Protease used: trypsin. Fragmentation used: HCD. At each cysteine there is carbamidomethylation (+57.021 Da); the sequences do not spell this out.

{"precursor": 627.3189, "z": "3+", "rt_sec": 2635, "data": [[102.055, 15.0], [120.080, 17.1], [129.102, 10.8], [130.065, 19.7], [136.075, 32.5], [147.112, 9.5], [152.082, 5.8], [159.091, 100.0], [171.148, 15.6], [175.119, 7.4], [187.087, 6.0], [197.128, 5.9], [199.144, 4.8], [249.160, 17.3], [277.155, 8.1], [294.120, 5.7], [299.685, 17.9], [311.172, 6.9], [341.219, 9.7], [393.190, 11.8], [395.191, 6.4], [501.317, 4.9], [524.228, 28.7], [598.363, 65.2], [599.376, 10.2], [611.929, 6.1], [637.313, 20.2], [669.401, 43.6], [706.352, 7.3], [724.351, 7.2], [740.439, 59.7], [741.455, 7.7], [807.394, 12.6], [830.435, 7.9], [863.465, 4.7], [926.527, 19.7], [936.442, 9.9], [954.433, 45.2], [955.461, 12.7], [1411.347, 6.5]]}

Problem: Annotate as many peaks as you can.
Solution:
m/z 175.12: y1 +R
m/z 501.32: y4 +NVL
m/z 598.36: y5 +P
m/z 299.69: y5++
m/z 669.40: y6 +A
m/z 740.44: y7 +A
m/z 926.53: y8 +W
m/z 294.12: b2 +[+42.0106]-HN
m/z 393.19: b3 +V
m/z 524.23: b4 +M
m/z 637.31: b5 +I
m/z 724.35: b6 +S
m/z 954.43: b8 +TE
m/z 807.39: b7-H2O
m/z 936.44: b8-H2O
m/z 152.08: a1
m/z 311.17: int(PNV)
m/z 102.06: E immonium
m/z 159.09: W immonium

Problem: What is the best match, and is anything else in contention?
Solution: [+42.0106]-HNVMISTEWAAPNVLR
Probability correct: 0.99

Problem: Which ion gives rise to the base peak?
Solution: You are looking at W immonium at m/z 159.091, which corresponds to the immonium ion of tryptophan.